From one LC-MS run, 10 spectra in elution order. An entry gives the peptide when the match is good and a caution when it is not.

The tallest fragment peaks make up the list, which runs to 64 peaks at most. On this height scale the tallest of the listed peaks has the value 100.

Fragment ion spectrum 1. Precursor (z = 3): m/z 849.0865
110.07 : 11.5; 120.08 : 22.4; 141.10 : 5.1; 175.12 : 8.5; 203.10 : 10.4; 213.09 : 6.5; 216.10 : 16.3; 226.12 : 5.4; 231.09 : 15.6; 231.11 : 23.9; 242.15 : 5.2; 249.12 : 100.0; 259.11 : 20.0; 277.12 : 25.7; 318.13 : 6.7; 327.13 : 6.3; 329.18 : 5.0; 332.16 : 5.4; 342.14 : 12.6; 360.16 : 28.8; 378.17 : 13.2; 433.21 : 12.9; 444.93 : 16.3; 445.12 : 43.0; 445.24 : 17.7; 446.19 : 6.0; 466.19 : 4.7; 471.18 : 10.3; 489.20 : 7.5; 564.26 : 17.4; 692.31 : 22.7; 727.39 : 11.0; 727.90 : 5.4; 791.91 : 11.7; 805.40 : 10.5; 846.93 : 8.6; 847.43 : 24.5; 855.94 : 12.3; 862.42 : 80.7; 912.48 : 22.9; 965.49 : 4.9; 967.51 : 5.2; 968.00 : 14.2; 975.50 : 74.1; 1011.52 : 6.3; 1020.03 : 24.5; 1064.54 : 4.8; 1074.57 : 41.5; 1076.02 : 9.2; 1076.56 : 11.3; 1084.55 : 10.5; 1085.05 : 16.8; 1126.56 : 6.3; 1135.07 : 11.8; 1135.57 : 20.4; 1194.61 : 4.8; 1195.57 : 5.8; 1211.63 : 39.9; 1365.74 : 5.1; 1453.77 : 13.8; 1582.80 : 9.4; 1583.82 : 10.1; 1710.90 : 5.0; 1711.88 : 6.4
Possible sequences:
* EFTESQLQEGK(+57.02)HVIGLQMGSNR | fair, 70%
Matched peaks: [(175.12, "y1"), (433.21, "y4"), (564.26, "y5"), (692.31, "y6"), (805.40, "y7"), (862.42, "y8"), (975.50, "y9"), (1074.57, "y10"), (1211.63, "y11"), (1453.77, "y13"), (727.39, "y13++"), (1582.80, "y14"), (791.91, "y14++"), (855.94, "y15++"), (912.48, "y16++"), (1020.03, "y18++"), (1084.55, "y19++"), (1135.07, "y20++"), (277.12, "b2"), (378.17, "b3"), (1194.61, "y11-NH3"), (846.93, "y15-H2O++"), (847.43, "y15-NH3++"), (967.51, "y17-H2O++"), (968.00, "y17-NH3++"), (1011.52, "y18-NH3++"), (1076.02, "y19-NH3++"), (1126.56, "y20-NH3++"), (259.11, "b2-H2O"), (360.16, "b3-H2O"), (489.20, "b4-H2O"), (249.12, "a2"), (216.10, "int SQ"), (242.15, "int QL"), (318.13, "int TES"), (329.18, "int SQL"), (446.19, "int TESQ"), (110.07, "imm(H)"), (120.08, "imm(F)"), (1085.05, "y19++ 13C"), (1135.57, "y20++ 13C")]

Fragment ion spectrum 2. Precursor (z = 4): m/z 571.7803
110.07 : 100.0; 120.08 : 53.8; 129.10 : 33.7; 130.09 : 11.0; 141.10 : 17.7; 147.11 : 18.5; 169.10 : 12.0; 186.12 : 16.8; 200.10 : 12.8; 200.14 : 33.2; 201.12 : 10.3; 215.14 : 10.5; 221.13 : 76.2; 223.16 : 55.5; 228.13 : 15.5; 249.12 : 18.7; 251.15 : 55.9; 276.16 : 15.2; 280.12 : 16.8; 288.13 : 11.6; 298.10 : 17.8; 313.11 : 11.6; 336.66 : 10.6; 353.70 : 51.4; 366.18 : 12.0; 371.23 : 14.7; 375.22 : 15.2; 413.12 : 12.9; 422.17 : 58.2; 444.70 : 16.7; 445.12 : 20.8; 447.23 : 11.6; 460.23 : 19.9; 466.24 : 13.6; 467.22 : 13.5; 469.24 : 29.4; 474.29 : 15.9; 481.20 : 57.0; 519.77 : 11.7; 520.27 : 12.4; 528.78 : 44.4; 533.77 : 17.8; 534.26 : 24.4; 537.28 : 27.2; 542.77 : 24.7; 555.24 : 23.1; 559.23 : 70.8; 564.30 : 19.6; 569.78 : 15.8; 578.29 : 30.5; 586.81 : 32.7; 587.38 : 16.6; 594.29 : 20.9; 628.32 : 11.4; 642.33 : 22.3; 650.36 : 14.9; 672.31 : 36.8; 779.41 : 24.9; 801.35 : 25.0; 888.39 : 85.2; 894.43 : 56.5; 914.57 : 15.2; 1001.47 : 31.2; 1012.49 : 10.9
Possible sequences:
* HLDDLK(+57.02)GTFAQLSELHC(+57.02)DK | fair, 70%
Matched peaks: [(147.11, "y1"), (422.17, "y3"), (559.23, "y4"), (280.12, "y4++"), (672.31, "y5"), (336.66, "y5++"), (801.35, "y6"), (888.39, "y7"), (444.70, "y7++"), (1001.47, "y8"), (251.15, "b2"), (366.18, "b3"), (481.20, "b4"), (594.29, "b5"), (779.41, "b6"), (469.24, "b8++"), (542.77, "b9++"), (578.29, "b10++"), (642.33, "b11++"), (466.24, "b12+++"), (129.10, "y1-H2O"), (130.09, "y1-NH3"), (460.23, "b8-H2O++"), (533.77, "b9-H2O++"), (534.26, "b9-NH3++"), (569.78, "b10-NH3++"), (223.16, "a2"), (200.10, "int AQ"), (201.12, "int LS"), (221.13, "int TF-CO"), (249.12, "int TF"), (298.10, "int HC(+57.02)"), (413.12, "int HC(+57.02)D"), (467.22, "int SELH"), (110.07, "imm(H)"), (120.08, "imm(F)")]

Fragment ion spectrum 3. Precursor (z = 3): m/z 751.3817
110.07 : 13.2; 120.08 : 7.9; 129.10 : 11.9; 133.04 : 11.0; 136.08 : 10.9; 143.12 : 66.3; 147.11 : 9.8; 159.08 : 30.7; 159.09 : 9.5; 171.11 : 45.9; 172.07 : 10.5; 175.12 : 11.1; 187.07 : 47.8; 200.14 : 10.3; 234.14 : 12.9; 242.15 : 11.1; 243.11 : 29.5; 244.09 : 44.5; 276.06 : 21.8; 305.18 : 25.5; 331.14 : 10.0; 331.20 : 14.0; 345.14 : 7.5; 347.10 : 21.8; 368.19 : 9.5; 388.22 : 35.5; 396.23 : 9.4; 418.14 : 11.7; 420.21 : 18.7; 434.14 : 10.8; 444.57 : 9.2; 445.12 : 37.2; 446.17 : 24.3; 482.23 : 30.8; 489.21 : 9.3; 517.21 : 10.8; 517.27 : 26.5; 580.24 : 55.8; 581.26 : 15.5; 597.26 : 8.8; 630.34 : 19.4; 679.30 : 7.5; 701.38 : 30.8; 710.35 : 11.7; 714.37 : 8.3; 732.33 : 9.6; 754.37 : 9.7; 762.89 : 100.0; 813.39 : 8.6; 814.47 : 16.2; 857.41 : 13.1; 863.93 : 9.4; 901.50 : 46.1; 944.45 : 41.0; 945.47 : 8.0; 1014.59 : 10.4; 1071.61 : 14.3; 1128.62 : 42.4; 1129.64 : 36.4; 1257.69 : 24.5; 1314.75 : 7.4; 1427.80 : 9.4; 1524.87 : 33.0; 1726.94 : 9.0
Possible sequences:
* AVAGNISDPGLQK(+57.02)SFLDSGYR | fair, 70%
Matched peaks: [(175.12, "y1"), (482.23, "y4"), (597.26, "y5"), (710.35, "y6"), (857.41, "y7"), (944.45, "y8"), (714.37, "y12++"), (762.89, "y13++"), (863.93, "y15++"), (171.11, "b2"), (242.15, "b3"), (580.24, "y5-NH3"), (420.21, "y7-H2O++"), (754.37, "y13-NH3++"), (143.12, "a2"), (243.11, "int AGN"), (396.23, "int PGLQ"), (120.08, "imm(F)"), (136.08, "imm(Y)")]

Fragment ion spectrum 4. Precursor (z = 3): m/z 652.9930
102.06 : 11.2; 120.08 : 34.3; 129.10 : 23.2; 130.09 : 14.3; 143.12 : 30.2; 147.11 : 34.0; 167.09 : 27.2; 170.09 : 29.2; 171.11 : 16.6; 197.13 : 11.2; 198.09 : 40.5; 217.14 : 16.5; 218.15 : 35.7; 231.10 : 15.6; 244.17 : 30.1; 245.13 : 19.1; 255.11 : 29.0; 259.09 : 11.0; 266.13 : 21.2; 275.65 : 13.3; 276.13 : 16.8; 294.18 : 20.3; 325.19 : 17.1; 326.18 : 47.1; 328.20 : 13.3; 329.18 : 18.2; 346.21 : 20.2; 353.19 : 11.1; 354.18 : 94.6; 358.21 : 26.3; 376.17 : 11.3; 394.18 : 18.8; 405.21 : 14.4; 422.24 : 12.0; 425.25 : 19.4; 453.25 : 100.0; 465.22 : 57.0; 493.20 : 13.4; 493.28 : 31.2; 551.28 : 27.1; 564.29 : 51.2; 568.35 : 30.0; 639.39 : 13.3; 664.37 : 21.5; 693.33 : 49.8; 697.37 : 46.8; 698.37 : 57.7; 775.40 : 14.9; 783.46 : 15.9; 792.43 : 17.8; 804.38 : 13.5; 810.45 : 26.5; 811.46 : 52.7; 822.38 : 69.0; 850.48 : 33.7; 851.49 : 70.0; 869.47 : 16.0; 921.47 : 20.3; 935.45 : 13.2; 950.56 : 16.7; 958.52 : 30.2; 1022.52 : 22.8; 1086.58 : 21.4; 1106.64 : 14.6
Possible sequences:
* (+57.02)-HAQAVEELTEQLEQFK | tentative, 50%
* H(+57.02)AQAVEELTEQLEQFK | speculative, 20%
Positional isomers that this scan does not fully resolve.
Matched peaks, assuming the first: [(147.11, "y1"), (294.18, "y2"), (422.24, "y3"), (551.28, "y4"), (664.37, "y5"), (792.43, "y6"), (921.47, "y7"), (1022.52, "y8"), (266.13, "b2"), (394.18, "b3"), (465.22, "b4"), (564.29, "b5"), (693.33, "b6"), (822.38, "b7"), (935.45, "b8"), (129.10, "y1-H2O"), (130.09, "y1-NH3"), (405.21, "y3-NH3"), (775.40, "y6-NH3"), (376.17, "b3-H2O"), (167.09, "a1"), (102.06, "imm(E)"), (120.08, "imm(F)")]

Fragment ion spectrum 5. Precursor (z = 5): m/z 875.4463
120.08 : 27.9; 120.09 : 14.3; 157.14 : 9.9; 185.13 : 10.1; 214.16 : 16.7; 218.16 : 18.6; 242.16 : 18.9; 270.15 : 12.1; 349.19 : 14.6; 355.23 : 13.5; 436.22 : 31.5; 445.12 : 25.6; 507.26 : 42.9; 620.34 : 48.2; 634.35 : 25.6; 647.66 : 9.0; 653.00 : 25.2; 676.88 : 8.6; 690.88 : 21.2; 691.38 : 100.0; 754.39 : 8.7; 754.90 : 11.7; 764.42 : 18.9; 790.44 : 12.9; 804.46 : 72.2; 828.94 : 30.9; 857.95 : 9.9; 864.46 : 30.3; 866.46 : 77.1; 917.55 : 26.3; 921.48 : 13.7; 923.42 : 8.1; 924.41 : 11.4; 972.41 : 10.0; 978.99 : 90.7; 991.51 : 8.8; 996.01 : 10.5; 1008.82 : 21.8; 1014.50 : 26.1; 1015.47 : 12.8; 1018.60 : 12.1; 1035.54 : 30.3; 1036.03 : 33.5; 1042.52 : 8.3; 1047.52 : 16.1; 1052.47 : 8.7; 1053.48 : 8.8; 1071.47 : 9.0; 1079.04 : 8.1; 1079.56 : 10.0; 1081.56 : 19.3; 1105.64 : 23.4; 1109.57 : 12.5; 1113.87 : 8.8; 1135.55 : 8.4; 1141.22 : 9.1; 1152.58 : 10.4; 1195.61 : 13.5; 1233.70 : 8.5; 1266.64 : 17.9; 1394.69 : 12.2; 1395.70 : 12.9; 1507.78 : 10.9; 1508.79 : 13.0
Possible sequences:
* AITK(+57.02)YGVKPHDIFEANDLFENTNHTQVQSTLLALASMAK | speculative, 25%
* (+57.02)-AITKYGVKPHDIFEANDLFENTNHTQVQSTLLALASMAK | speculative, 5%
Positional isomers that this scan does not fully resolve.
Matched peaks, assuming the first: [(349.19, "y3"), (436.22, "y4"), (507.26, "y5"), (620.34, "y6"), (804.46, "y8"), (917.55, "y9"), (1018.60, "y10"), (1105.64, "y11"), (1233.70, "y12"), (1079.04, "y20++"), (1152.58, "y21++"), (1266.64, "y23++"), (634.35, "b5"), (691.38, "b6"), (790.44, "b7"), (690.88, "b12++"), (764.42, "b13++"), (828.94, "b14++"), (864.46, "b15++"), (921.48, "b16++"), (978.99, "b17++"), (653.00, "b17+++"), (1035.54, "b18++"), (1014.50, "b26+++"), (1047.52, "b27+++")]

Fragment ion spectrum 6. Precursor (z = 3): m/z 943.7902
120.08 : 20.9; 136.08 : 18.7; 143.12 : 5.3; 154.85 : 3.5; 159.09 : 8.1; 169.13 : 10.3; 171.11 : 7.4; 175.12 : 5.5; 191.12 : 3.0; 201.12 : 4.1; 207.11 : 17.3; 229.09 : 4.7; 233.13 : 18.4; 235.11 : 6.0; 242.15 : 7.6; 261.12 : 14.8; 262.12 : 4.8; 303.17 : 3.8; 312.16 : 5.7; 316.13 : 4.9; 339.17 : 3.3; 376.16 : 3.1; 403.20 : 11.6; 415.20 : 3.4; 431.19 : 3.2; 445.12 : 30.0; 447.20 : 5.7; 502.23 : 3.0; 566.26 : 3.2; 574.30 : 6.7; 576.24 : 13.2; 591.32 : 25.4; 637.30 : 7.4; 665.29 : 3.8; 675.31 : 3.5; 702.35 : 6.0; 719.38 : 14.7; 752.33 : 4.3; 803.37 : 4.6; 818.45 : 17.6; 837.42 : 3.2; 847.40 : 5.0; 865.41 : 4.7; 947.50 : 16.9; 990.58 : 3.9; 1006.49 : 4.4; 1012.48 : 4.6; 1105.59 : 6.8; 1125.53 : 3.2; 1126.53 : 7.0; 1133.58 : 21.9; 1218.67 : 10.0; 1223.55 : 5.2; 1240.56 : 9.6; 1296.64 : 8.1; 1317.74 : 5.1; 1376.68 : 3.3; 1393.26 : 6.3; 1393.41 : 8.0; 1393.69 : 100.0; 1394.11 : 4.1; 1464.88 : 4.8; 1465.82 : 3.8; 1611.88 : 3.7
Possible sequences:
* AYYN(-17.03)GISLFNNPVPYWEVQPATFR | fair, 70%
Matched peaks: [(175.12, "y1"), (591.32, "y5"), (719.38, "y6"), (818.45, "y7"), (947.50, "y8"), (1133.58, "y9"), (1296.64, "y10"), (1393.69, "y11"), (235.11, "b2"), (665.29, "b6"), (752.33, "b7"), (865.41, "b8"), (1012.48, "b9"), (1126.53, "b10"), (1240.56, "b11"), (574.30, "y5-NH3"), (702.35, "y6-NH3"), (1376.68, "y11-NH3"), (847.40, "b8-H2O"), (1223.55, "b11-NH3"), (207.11, "a2"), (637.30, "a6"), (837.42, "a8"), (143.12, "int GI-CO"), (171.11, "int GI"), (201.12, "int IS"), (229.09, "int NN"), (233.13, "int PY-CO"), (261.12, "int PY"), (262.12, "int FN"), (316.13, "int WE"), (415.20, "int WEV"), (431.19, "int YN(-17.03)GI"), (447.20, "int PYW"), (576.24, "int PYWE"), (675.31, "int PYWEV"), (803.37, "int PYWEVQ"), (120.08, "imm(F)"), (136.08, "imm(Y)"), (159.09, "imm(W)")]

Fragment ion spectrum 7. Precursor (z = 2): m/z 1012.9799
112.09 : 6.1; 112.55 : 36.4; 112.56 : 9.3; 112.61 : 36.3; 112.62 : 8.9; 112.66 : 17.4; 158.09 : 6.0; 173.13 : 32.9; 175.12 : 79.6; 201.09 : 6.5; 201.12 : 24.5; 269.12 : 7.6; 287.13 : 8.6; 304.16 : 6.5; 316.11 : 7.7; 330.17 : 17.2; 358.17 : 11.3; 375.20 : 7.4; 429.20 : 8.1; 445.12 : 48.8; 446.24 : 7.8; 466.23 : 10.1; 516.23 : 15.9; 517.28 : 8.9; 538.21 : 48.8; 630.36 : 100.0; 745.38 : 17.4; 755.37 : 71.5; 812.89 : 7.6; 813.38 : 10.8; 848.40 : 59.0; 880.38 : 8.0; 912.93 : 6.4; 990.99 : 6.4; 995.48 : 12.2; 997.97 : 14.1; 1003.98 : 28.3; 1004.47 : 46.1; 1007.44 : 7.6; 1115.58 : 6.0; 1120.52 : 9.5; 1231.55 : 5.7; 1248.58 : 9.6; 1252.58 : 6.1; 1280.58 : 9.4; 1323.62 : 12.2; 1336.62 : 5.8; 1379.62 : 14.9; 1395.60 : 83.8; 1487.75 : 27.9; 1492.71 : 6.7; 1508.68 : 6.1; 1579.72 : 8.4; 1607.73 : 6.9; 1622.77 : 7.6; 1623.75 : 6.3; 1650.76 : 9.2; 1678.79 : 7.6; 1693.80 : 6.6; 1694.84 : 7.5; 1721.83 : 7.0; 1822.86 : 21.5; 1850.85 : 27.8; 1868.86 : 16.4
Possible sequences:
* SLEADLMQLQEDLAAAER + a sodium ion in place of a proton (+21.982 Da) (site open) | good, 90%
Matched peaks: [(175.12, "y1"), (304.16, "y2"), (375.20, "y3"), (446.24, "y4"), (630.36, "y6"), (745.38, "y7"), (1115.58, "y10"), (1487.75, "y13"), (812.89, "y14++"), (848.40, "y15++"), (912.93, "y16++"), (201.12, "b2"), (330.17, "b3"), (538.21, "b5"), (1280.58, "b11"), (1395.60, "b12"), (1508.68, "b13"), (1579.72, "b14"), (1650.76, "b15"), (1850.85, "b17"), (158.09, "y1-NH3"), (287.13, "y2-NH3"), (358.17, "y3-NH3"), (1607.73, "y14-NH3"), (173.13, "a2"), (1252.58, "a11"), (1622.77, "a15"), (1822.86, "a17"), (1003.98, "parent-H2O++"), (1004.47, "parent-NH3++"), (201.09, "int EA"), (112.09, "imm(R-NH3)"), (813.38, "y14++ 13C")]

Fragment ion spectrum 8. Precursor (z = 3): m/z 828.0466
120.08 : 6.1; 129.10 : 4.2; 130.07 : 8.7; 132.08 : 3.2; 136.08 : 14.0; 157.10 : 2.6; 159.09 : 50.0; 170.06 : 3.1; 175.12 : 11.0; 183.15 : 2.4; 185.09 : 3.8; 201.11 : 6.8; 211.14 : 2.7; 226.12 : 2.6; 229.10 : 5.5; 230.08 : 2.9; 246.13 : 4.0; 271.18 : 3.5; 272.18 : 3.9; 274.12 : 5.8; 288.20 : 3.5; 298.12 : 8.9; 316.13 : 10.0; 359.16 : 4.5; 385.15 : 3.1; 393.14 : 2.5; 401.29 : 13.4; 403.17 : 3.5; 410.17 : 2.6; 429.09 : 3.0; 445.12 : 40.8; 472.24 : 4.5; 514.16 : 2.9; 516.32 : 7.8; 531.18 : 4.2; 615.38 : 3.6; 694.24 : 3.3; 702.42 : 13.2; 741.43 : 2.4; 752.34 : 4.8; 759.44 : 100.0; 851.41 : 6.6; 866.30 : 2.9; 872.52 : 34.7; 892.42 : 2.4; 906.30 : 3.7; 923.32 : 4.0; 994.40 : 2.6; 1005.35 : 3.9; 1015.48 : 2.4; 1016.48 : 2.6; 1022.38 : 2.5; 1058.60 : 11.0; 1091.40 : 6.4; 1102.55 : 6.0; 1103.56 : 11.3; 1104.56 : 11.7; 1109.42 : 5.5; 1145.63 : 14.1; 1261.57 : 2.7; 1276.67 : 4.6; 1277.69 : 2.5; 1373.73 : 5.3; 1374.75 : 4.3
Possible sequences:
* WDNN(+0.98)YGDGVSPMSWIGSVDILR | tentative, 55%
* WDN(+0.98)NYGDGVSPMSWIGSVDILR | tentative, 40%
Positional isomers that this scan does not fully resolve.
Matched peaks, assuming the first: [(175.12, "y1"), (288.20, "y2"), (401.29, "y3"), (516.32, "y4"), (615.38, "y5"), (702.42, "y6"), (759.44, "y7"), (872.52, "y8"), (1058.60, "y9"), (1145.63, "y10"), (1276.67, "y11"), (1373.73, "y12"), (531.18, "b4"), (694.24, "b5"), (866.30, "b7"), (923.32, "b8"), (1022.38, "b9"), (1109.42, "b10"), (271.18, "y2-NH3"), (741.43, "y7-H2O"), (514.16, "b4-NH3"), (906.30, "b8-NH3"), (1091.40, "b10-H2O"), (274.12, "a2"), (994.40, "a9"), (129.10, "int GV-CO"), (157.10, "int GV"), (185.09, "int SP"), (201.11, "int PM-CO"), (229.10, "int PM"), (230.08, "int DN"), (298.12, "int SPM-H2O"), (316.13, "int SPM"), (359.16, "int DGVS"), (393.14, "int NN(+0.98)Y"), (403.17, "int SPMS"), (136.08, "imm(Y)"), (159.09, "imm(W)")]

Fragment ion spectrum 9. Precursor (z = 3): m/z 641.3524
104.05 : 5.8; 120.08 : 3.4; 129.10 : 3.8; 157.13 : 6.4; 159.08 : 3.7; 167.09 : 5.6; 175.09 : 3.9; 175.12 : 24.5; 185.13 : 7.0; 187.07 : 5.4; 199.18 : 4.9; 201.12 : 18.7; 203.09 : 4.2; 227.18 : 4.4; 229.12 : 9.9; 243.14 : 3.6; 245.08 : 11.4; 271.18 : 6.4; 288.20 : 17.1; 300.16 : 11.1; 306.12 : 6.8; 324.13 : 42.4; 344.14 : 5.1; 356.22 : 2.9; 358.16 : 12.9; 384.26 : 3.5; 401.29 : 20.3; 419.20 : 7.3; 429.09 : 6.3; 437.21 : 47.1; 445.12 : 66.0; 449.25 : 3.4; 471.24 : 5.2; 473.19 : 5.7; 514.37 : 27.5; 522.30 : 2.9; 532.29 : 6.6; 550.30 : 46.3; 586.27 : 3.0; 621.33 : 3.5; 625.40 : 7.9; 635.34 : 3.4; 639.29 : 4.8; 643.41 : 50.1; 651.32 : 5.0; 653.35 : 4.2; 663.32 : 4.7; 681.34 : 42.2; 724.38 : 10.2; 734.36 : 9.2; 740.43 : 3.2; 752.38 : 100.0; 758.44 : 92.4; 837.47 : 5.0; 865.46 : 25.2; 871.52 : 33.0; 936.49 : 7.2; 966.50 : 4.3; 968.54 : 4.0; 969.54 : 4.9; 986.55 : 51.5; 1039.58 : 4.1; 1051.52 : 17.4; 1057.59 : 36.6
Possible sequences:
* (+57.02)-EHLLMALADLDELLIR | good, 85%
Matched peaks: [(175.12, "y1"), (288.20, "y2"), (401.29, "y3"), (514.37, "y4"), (643.41, "y5"), (758.44, "y6"), (871.52, "y7"), (986.55, "y8"), (1057.59, "y9"), (187.07, "b1"), (324.13, "b2"), (437.21, "b3"), (550.30, "b4"), (681.34, "b5"), (752.38, "b6"), (865.46, "b7"), (936.49, "b8"), (1051.52, "b9"), (271.18, "y2-NH3"), (384.26, "y3-NH3"), (625.40, "y5-H2O"), (740.43, "y6-H2O"), (968.54, "y8-H2O"), (1039.58, "y9-H2O"), (306.12, "b2-H2O"), (419.20, "b3-H2O"), (532.29, "b4-H2O"), (734.36, "b6-H2O"), (159.08, "a1"), (522.30, "a4"), (653.35, "a5"), (724.38, "a6"), (837.47, "a7"), (157.13, "int AL-CO"), (185.13, "int AL"), (199.18, "int LL-CO"), (201.12, "int DL-CO"), (227.18, "int LL"), (229.12, "int DL"), (243.14, "int EL"), (245.08, "int DE"), (300.16, "int LAD"), (344.14, "int DLD"), (356.22, "int ELL"), (358.16, "int LDE"), (471.24, "int LDEL"), (473.19, "int DLDE"), (104.05, "imm(M)"), (969.54, "y8-H2O 13C")]

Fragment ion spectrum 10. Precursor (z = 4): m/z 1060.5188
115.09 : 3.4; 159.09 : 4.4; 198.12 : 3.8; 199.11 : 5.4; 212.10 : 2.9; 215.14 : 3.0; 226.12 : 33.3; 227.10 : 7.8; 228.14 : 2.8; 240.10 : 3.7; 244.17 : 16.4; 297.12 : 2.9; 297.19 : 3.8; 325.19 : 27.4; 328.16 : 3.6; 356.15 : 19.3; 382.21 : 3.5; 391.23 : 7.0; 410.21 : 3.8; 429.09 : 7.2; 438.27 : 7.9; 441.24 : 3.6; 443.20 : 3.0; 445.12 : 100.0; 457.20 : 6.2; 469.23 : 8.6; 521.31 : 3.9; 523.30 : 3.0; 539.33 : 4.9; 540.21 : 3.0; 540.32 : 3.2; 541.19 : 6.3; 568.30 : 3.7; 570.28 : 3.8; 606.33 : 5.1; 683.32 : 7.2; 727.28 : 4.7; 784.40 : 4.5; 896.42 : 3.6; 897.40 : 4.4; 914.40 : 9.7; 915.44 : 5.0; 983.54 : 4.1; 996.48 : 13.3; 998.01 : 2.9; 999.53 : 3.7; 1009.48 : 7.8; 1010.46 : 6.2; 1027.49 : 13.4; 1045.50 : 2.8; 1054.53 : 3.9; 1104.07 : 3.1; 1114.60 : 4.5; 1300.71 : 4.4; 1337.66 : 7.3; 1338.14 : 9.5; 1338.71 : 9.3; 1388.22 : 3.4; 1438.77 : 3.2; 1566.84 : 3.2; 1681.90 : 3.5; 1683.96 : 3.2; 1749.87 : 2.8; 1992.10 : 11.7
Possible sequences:
* QQADDWLGIPQVITPEEIVDPNVDEHSVMTYLSQFPK | good, 90%
Matched peaks: [(244.17, "y2"), (391.23, "y3"), (606.33, "y5"), (983.54, "y8"), (996.48, "y17++"), (1337.66, "y23++"), (328.16, "b3"), (443.20, "b4"), (914.40, "b8"), (1027.49, "b9"), (1045.50, "y18-NH3++"), (240.10, "b2-NH3"), (540.21, "b5-H2O"), (541.19, "b5-NH3"), (1009.48, "b9-H2O"), (1010.46, "b9-NH3"), (325.19, "int PQV"), (356.15, "int PEE"), (438.27, "int IPQV"), (457.20, "int TPEE"), (469.23, "int PEEI"), (568.30, "int PEEIV"), (159.09, "imm(W)")]

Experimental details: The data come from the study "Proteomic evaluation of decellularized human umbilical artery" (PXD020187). Origin (species): Homo sapiens. Sample details: material: umbilical artery; treatment: native (not decellularized). Proteins were cut into peptides with trypsin. Mass spectrometer LTQ, fragmentation HCD.